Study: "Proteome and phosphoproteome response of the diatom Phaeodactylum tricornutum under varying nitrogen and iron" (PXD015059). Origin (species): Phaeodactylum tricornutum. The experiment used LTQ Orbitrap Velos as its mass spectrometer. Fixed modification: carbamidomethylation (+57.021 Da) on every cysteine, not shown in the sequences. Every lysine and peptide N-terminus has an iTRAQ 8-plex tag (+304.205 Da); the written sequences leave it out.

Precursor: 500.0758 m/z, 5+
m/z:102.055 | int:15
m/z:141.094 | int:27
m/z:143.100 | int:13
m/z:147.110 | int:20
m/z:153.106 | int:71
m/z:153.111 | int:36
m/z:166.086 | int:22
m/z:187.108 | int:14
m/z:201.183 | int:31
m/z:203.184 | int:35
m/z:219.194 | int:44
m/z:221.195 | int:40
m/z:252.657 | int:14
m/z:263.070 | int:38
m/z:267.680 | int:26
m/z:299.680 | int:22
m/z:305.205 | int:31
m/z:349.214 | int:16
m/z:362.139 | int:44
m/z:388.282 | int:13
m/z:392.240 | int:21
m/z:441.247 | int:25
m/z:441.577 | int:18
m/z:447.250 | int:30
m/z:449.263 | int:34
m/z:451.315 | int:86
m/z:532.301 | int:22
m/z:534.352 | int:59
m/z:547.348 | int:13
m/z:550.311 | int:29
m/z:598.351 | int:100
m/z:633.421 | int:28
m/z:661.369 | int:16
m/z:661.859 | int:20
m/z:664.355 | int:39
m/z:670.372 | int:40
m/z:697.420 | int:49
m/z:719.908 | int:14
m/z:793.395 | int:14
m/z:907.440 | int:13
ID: SGTNENKVM[Oxidation]DVVM[Oxidation]K - high, 99%
PTMs: oxidation on M9 and oxidation on M13
Elemental formula: C84[13C]21H182N27[15N]3O34S2
Theoretical neutral mass: 2495.3492 Da
Share of listed intensity explained: 63%
Measured neutral mass: 2495.343 Da
Order not fixed by the main ion series: M9-V11
Matched peaks:
m/z:102.055 | int:15 | id:imm E
m/z:141.094 | int:27 | id:none
m/z:143.100 | int:13 | id:none
m/z:147.110 | int:20 | id:none
m/z:153.106 | int:71 | id:none
m/z:153.111 | int:36 | id:none
m/z:166.086 | int:22 | id:none
m/z:187.108 | int:14 | id:none
m/z:201.183 | int:31 | id:none
m/z:203.184 | int:35 | id:none
m/z:219.194 | int:44 | id:none
m/z:221.195 | int:40 | id:none
m/z:252.657 | int:14 | id:none
m/z:263.070 | int:38 | id:int(M[Oxidation]D)
m/z:267.680 | int:26 | id:y2-CH4SO 2+
m/z:299.680 | int:22 | id:y2 2+
m/z:305.205 | int:31 | id:none
m/z:349.214 | int:16 | id:y3 2+
m/z:362.139 | int:44 | id:int(VM[Oxidation]D)
m/z:388.282 | int:13 | id:none
m/z:392.240 | int:21 | id:b1
m/z:441.247 | int:25 | id:none
m/z:441.577 | int:18 | id:none
m/z:447.250 | int:30 | id:y5-H2O 2+
m/z:449.263 | int:34 | id:b2
m/z:451.315 | int:86 | id:y1
m/z:532.301 | int:22 | id:b3-H2O
m/z:534.352 | int:59 | id:y2-CH4SO
m/z:547.348 | int:13 | id:int(NK)
m/z:550.311 | int:29 | id:b3
m/z:598.351 | int:100 | id:y2
m/z:633.421 | int:28 | id:y3-CH4SO
m/z:661.369 | int:16 | id:b7-H2O 2+
m/z:661.859 | int:20 | id:b7-NH3 2+
m/z:664.355 | int:39 | id:b4
m/z:670.372 | int:40 | id:b7 2+
m/z:697.420 | int:49 | id:y3
m/z:719.908 | int:14 | id:b8 2+
m/z:793.395 | int:14 | id:b5
m/z:907.440 | int:13 | id:b6